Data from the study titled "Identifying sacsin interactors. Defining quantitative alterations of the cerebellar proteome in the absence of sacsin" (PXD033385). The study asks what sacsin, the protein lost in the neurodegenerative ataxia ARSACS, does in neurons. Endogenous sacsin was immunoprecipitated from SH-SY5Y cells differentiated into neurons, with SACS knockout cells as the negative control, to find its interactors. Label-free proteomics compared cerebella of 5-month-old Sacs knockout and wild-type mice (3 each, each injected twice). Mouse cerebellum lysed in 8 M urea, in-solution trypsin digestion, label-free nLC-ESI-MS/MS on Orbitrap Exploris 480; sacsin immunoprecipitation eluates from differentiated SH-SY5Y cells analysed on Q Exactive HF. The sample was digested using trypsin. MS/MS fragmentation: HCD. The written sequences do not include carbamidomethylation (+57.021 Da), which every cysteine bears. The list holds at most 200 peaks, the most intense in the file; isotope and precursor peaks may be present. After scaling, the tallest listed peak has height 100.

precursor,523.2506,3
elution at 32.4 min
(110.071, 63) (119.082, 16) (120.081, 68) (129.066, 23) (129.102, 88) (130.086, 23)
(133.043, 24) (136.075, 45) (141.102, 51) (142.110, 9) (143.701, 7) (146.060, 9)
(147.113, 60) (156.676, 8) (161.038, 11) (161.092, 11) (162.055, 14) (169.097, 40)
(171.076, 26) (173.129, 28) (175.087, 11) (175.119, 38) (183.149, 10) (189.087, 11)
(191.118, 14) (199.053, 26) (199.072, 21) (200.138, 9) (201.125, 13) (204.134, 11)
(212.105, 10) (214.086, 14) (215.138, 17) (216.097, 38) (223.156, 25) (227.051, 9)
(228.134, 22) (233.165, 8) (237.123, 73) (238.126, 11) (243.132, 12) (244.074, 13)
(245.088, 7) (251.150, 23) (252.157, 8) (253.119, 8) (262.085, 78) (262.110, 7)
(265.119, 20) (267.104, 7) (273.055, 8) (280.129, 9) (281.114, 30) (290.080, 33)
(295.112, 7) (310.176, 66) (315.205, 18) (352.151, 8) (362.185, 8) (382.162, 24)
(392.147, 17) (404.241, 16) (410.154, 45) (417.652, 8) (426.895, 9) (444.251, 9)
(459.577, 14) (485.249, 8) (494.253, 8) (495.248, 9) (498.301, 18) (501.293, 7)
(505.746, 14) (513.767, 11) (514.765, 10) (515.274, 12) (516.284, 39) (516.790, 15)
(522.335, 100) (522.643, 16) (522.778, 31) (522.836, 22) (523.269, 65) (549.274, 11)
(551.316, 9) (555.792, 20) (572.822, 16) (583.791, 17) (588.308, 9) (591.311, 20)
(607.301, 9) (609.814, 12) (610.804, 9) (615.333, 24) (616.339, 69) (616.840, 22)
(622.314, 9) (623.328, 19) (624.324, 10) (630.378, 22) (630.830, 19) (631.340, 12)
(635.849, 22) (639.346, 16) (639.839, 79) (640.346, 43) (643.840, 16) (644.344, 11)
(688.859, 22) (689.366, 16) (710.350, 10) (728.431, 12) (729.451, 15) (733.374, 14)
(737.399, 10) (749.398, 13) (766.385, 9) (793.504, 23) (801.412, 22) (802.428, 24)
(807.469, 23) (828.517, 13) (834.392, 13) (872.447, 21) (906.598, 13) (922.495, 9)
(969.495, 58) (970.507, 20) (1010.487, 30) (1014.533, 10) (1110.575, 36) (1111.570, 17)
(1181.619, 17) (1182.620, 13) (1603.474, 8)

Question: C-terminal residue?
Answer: Lysine (K).

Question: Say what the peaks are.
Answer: 147.113 y1 +K, 310.176 y2 +Y, 807.469 y6, 404.241 y6^2+, 922.495 y7 +D, 1110.575 y9 +ST, 555.792 y9^2+, 1181.619 y10 +A, 591.311 y10^2+, 639.839 y11^2+ +P, 426.895 y11^3+, 290.080 b2 +CE, 129.102 y1-18, 130.086 y1-17, 630.830 y11-18^2+, 133.043 a1, 262.085 a2, 498.301 int DLRI, 136.075 Y immonium, 640.346 y11^2+ iso1, 1111.570 y9 iso1, 1182.620 y10 iso1

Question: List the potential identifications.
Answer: CEPASTDLRIDYK
Assignment confidence: confident